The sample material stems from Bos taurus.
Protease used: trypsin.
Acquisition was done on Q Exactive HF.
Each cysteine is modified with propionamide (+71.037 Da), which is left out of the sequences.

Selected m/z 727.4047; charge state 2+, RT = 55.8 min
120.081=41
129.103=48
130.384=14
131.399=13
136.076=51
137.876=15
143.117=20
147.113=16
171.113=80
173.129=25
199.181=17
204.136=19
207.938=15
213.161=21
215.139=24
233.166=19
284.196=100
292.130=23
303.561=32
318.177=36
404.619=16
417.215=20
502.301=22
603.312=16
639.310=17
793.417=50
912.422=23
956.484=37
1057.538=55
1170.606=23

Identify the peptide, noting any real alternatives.
AVLITYGAYAINGK
Match confidence: near certain

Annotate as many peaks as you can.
{"284.196": "b3", "171.113": "b2", "1057.538": "y10", "136.076": "Y immonium", "793.417": "y8", "129.103": "y1-18", "956.484": "y9", "318.177": "y3", "215.139": "internal IT", "1170.606": "y11", "292.130": "internal YGA", "502.301": "y5", "213.161": "internal VL", "143.117": "a2", "204.136": "y2", "147.113": "y1"}

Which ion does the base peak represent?
m/z 284.196 is assigned as b3, that is, the first 3 residues (AVL), charge 1+.

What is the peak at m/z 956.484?
The peak at m/z 956.484 is the ion y9, which here means the last 9 residues (YGAYAINGK), charge 1+.

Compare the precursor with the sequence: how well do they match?
Referenced to the computed m/z of 727.4061, the error is -1.9 ppm.